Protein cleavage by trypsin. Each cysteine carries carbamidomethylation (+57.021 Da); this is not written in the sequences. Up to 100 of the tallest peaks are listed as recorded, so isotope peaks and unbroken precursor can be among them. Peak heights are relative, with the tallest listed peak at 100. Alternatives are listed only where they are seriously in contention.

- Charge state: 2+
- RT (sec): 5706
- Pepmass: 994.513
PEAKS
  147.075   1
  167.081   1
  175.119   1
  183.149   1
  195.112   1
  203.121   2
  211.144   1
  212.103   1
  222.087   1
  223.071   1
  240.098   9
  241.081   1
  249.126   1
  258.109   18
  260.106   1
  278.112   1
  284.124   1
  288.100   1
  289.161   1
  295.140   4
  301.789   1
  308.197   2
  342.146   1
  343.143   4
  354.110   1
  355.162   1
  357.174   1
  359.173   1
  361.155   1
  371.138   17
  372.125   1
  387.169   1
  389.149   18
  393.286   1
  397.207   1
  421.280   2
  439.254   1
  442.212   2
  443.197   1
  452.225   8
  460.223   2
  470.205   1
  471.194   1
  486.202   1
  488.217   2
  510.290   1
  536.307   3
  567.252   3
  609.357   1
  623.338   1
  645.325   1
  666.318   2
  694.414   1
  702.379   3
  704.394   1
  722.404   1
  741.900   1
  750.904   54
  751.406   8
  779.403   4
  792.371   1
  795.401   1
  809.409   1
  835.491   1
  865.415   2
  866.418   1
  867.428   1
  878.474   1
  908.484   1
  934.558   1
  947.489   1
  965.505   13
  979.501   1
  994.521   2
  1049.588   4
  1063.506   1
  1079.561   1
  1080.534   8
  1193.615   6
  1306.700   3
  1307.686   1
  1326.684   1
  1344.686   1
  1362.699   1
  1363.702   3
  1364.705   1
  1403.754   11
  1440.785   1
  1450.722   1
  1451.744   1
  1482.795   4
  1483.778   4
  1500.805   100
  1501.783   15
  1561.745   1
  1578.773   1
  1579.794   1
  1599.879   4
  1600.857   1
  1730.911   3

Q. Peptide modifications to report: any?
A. Modifications to report: none.

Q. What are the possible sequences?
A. EQMVPPLLDSVLVDYNR
Estimated confidence: 99%

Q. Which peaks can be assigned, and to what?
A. 175.119 is y1 | 183.149 is internal PL-CO | 195.112 is internal PP | 211.144 is internal PL | 240.098 is b2-H2O | 241.081 is b2-NH3 | 258.109 is b2 | 260.106 is internal QM | 278.112 is internal YN | 289.161 is y2 | 308.197 is internal PPL | 359.173 is internal QMV | 361.155 is a3 | 371.138 is b3-H2O | 372.125 is b3-NH3 | 389.149 is b3 | 421.280 is internal PPLL | 439.254 is internal PLLD | 452.225 is y3 | 460.223 is a4 | 470.205 is b4-H2O | 471.194 is b4-NH3 | 488.217 is b4 | 536.307 is internal PPLLD | 567.252 is y4 | 623.338 is internal PPLLDS | 666.318 is y5 | 702.379 is y12++ | 741.900 is y13-H2O++ | 750.904 is y13++ | 751.406 is y13++ isotope | 779.403 is y6 | 795.401 is b7 | 878.474 is y7 | 908.484 is b8 | 947.489 is y8-H2O | 965.505 is y8 | 1063.506 is y9-NH3 | 1080.534 is y9 | 1193.615 is y10 | 1306.700 is y11 | 1403.754 is y12 | 1482.795 is y13-H2O | 1483.778 is y13-NH3 | 1500.805 is y13 | 1599.879 is y14 | 1730.911 is y15

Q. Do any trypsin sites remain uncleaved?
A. None present.

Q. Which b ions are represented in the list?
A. b2, b3, b4, b7 and b8.